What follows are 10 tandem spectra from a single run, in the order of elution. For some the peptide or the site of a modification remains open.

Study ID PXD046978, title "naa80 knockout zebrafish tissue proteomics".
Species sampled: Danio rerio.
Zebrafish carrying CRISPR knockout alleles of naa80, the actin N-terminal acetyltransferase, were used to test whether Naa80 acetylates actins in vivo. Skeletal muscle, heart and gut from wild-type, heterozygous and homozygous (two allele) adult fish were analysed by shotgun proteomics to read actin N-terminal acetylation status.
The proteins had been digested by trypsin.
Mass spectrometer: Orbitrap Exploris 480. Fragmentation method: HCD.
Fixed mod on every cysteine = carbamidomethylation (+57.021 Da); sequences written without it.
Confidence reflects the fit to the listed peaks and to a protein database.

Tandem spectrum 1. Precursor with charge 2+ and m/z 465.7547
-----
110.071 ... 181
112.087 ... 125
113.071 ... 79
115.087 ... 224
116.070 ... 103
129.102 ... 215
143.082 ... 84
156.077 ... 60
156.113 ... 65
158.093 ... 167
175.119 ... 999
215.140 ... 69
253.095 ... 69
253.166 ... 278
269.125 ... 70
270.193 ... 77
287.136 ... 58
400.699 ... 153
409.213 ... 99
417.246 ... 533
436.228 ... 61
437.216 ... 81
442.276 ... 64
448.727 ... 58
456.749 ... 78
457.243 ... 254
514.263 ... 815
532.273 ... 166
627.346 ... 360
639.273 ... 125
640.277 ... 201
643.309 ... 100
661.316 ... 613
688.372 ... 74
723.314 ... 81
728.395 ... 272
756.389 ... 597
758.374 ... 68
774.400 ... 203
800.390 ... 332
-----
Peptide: LREDLER 90%
Bond coverage: 6 of 6
What each peak is:
- 112.087: imm. R-NH3
- 158.093: y1-NH3
- 175.119: y1
- 253.166: b2-NH3
- 270.193: b2
- 287.136: y2-NH3
- 400.699: y6-NH3^2
- 409.213: y6^2
- 417.246: y3
- 456.749: precursor-H2O^2
- 457.243: precursor-NH3^2
- 514.263: b4
- 532.273: y4
- 627.346: b5
- 643.309: y5-H2O
- 661.316: y5
- 728.395: a6
- 756.389: b6
- 800.390: y6-NH3

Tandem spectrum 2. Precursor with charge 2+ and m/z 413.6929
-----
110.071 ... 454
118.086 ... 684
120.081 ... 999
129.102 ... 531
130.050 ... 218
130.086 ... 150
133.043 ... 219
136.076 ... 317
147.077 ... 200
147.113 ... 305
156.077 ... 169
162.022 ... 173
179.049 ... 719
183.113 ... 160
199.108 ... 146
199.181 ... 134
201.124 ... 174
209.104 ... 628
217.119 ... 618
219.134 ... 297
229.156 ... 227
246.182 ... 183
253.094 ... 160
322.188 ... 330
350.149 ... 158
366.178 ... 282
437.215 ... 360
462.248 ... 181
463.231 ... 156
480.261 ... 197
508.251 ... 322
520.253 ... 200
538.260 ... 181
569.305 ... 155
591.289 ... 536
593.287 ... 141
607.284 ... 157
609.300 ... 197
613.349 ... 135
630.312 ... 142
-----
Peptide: not identified

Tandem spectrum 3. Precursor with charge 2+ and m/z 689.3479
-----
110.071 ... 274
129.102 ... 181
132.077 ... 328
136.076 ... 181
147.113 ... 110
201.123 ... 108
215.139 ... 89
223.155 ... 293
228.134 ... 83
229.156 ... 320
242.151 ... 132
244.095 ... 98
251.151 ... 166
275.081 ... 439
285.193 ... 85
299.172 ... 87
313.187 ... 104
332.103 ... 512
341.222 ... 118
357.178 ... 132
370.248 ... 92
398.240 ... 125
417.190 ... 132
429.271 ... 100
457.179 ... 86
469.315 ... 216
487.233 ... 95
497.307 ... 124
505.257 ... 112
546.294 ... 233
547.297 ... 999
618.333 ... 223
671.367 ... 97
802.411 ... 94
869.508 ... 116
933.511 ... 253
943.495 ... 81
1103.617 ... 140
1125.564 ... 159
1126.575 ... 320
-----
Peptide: NCGIGAM(+15.99)TKPTVI 70%
What each peak is:
- 275.081: b2
- 332.103: b3
- 429.271: y4
- 869.508: y9-CH4SO
- 933.511: y9
- 1103.617: y11

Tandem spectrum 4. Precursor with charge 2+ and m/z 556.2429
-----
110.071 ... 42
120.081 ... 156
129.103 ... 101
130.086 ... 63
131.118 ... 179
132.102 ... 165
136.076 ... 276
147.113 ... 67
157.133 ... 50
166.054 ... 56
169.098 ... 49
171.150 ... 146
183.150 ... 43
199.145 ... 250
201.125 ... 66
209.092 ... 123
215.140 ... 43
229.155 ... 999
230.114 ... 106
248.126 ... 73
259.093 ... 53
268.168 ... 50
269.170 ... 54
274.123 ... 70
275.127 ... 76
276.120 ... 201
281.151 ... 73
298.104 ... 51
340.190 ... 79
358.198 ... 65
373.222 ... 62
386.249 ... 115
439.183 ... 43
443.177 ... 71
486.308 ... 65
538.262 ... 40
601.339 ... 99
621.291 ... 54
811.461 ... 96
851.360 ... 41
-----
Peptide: NDNFEDVMK 60%
What each peak is:
- 120.081: imm. F
- 129.103: y1-H2O
- 130.086: y1-NH3
- 147.113: y1
- 621.291: y5

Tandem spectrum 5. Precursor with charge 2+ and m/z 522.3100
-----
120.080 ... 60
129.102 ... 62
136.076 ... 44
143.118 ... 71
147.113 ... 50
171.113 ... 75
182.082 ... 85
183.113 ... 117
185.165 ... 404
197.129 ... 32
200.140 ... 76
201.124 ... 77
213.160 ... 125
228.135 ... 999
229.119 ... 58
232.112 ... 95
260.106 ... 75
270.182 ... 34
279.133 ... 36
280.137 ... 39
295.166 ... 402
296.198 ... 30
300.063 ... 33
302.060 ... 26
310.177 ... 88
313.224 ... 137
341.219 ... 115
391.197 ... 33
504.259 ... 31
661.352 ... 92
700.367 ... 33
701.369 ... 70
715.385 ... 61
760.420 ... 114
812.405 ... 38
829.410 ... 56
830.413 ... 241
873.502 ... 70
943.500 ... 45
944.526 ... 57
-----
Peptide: VALVENALSK 90%
Bond coverage: 4 of 9 | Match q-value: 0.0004 | Protein match: Staphylococcal nuclease domain-containing protein 1 (snd1, Q7ZT42) | Termini: one end was not made by the enzyme
What each peak is:
- 129.102: y1-H2O
- 143.118: a2
- 147.113: y1
- 171.113: b2
- 661.352: y6
- 760.420: y7
- 873.502: y8

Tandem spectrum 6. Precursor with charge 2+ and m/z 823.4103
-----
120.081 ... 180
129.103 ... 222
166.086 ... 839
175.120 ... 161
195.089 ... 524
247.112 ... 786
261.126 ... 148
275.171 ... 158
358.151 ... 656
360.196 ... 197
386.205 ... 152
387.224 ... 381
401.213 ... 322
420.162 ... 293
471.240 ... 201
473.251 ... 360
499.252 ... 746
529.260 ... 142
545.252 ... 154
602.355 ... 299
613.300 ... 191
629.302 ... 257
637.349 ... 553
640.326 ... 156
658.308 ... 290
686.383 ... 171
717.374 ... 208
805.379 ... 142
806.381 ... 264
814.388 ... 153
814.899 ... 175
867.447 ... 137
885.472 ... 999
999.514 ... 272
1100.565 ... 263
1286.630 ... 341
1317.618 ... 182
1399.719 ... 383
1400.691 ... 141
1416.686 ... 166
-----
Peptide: VM(+15.99)LGETNPADSKPGTI 99%
Bond coverage: 8 of 15 | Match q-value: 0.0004 | Protein match: Nucleoside diphosphate kinase (nme2b.1, A0AB13A7B3) | Termini: one end was not made by the enzyme
What each peak is:
- 247.112: b2
- 261.126: internal M(+15.99)L
- 360.196: b3
- 386.205: y8-NH3^2
- 387.224: y4
- 499.252: internal PADSK
- 602.355: y6
- 629.302: b6-H2O
- 717.374: y7
- 814.899: precursor-NH3^2
- 885.472: y9
- 999.514: y10
- 1100.565: y11
- 1286.630: y13
- 1399.719: y14

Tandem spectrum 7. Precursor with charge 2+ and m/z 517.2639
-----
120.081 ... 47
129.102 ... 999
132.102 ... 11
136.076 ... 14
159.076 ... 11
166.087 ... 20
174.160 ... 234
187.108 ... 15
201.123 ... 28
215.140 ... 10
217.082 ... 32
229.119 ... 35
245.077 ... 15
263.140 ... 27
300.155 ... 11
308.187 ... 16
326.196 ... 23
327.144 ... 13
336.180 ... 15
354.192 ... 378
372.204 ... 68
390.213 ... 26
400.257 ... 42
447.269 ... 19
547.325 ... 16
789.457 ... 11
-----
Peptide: DEEIFPGVK 65%
What each peak is:
- 120.081: imm. F
- 129.102: y1-H2O
- 217.082: a2
- 245.077: b2
- 400.257: y4
- 547.325: y5
- 789.457: y7

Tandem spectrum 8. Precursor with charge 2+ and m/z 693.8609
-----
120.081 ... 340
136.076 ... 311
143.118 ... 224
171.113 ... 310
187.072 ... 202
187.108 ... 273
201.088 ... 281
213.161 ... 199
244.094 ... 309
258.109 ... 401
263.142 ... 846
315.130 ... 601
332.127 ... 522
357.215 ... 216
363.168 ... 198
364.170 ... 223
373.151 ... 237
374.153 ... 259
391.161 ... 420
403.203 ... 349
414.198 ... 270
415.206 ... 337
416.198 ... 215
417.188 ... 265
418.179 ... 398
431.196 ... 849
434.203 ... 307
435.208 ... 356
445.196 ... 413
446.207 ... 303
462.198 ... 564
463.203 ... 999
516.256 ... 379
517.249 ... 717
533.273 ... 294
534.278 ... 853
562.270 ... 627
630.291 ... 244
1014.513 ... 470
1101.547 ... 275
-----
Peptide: VSVSPDNILDAEK 70%
What each peak is:
- 187.108: b2
- 445.196: y4-NH3
- 1014.513: y9
- 1101.547: y10

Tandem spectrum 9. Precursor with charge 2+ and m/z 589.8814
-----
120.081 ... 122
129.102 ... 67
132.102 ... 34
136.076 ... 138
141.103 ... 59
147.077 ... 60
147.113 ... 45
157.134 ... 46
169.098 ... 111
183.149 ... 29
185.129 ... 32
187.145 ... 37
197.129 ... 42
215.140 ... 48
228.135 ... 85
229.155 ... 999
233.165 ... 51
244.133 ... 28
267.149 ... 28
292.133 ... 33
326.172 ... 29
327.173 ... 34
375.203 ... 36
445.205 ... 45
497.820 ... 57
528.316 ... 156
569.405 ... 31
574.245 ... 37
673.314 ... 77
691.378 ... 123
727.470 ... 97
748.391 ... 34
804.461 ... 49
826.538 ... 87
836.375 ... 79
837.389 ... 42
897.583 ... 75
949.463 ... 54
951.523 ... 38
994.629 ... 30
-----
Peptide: ALPAVGTPVIIK 99%
Bond coverage: 6 of 11 | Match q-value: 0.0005 | Termini: one end was not made by the enzyme
What each peak is:
- 129.102: y1-H2O
- 147.113: y1
- 157.134: a2
- 185.129: b2
- 497.820: y10^2
- 569.405: y5
- 727.470: y7
- 826.538: y8
- 897.583: y9
- 994.629: y10

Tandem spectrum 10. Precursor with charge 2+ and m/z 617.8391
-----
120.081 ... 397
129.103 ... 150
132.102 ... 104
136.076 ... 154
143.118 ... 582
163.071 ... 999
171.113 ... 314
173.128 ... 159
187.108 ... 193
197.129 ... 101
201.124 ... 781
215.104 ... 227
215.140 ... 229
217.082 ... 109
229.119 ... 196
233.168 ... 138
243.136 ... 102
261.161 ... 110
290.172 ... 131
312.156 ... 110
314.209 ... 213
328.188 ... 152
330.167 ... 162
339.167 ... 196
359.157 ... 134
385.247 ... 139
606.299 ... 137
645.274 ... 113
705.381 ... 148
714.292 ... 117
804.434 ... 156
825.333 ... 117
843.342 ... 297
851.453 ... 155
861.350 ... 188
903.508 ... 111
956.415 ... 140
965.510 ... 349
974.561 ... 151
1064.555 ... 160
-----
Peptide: GIVNDTIEFVK 65%
What each peak is:
- 120.081: imm. F
- 129.103: y1-H2O
- 143.118: a2
- 171.113: b2
- 312.156: internal DTI-H2O
- 330.167: internal DTI
- 851.453: y7
- 965.510: y8
- 1064.555: y9